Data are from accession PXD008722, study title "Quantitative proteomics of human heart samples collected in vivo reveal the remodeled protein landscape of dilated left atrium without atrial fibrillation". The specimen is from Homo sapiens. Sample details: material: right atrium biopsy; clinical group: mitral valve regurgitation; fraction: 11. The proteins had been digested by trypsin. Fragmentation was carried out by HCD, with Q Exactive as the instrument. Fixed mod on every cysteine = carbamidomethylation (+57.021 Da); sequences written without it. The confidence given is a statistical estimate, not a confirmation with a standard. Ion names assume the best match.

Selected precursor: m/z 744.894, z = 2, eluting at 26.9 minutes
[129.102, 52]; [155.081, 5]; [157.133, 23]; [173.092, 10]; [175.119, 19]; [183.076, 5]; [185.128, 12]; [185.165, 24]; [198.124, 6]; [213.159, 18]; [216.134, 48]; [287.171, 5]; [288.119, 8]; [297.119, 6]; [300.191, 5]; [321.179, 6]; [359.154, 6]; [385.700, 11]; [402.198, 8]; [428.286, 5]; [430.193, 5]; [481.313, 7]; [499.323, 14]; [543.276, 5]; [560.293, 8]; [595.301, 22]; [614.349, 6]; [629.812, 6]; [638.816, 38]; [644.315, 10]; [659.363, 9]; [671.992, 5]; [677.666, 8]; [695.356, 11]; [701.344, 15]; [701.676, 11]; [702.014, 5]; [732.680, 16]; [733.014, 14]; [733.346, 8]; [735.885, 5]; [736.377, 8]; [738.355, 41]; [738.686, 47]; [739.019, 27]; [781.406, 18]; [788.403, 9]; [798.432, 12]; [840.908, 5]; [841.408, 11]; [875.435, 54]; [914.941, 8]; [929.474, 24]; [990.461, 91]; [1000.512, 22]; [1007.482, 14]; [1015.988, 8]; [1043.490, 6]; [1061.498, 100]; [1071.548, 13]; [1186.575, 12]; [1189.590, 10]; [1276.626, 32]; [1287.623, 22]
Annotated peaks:
  175.119 y1 +R
  560.293 y4 +AQW
  659.363 y5 +V
  788.403 y6 +E
  875.435 y7 +S
  990.461 y8 +N[+0.9840]
  1061.498 y9 +A
  1189.590 y10 +K
  595.301 y10^2
  1276.626 y11 +S
  638.816 y11^2
  695.356 y12^2 +L
  213.159 b2 +VL
  300.191 b3 +S
  428.286 b4 +K
  499.323 b5 +A
  614.349 b6 +N[+0.9840]
  385.700 y6-18^2
  1043.490 y9-18
  629.812 y11-18^2
  481.313 b5-18
  185.165 a2
  735.885 parent-18^2
  736.377 parent-17^2
  198.124 internal-SK-18
  216.134 internal-SK
  287.171 internal-SKA
  402.198 internal-SKAN[+0.9840]
Ranking: {"VLSKAN[+0.9840]SEVAQWR": "99%"}
Modifications: deamidation on N6; Monoisotopic mass: 1487.7732 Da; Cleavages seen: 10 of 12; Measured neutral mass: 1487.773 Da; Order not shown by the fragments: A10-W12